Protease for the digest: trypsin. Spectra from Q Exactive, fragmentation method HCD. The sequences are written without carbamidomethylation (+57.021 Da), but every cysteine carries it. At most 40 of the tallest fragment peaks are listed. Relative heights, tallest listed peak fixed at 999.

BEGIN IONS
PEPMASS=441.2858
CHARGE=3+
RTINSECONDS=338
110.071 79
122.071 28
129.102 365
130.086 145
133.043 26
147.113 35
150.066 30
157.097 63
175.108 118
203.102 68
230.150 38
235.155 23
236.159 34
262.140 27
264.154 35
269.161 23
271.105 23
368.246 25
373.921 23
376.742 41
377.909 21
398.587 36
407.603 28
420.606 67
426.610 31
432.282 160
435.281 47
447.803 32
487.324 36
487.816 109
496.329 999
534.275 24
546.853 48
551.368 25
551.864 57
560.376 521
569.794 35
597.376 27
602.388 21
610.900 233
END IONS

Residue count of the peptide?
The peptide is 11 residues long.

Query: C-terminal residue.
Lysine (K)

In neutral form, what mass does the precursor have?
The expression (m/z − 1.00728) × 3 evaluates to 1320.836 Da.

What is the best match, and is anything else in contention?
TTKPPKRRPLK
Posterior probability: 99%

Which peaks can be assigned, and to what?
129.102 y1-H2O
130.086 y1-NH3
147.113 y1
157.097 b3-H2O++
175.108 a2
203.102 b2
230.150 int. TK
373.921 y9+++
407.603 y10+++
435.281 p-H2O+++
447.803 y7++
487.816 y8-NH3++
496.329 y8++
551.864 y9-NH3++
560.376 y9++
602.388 y10-NH3++
610.900 y10++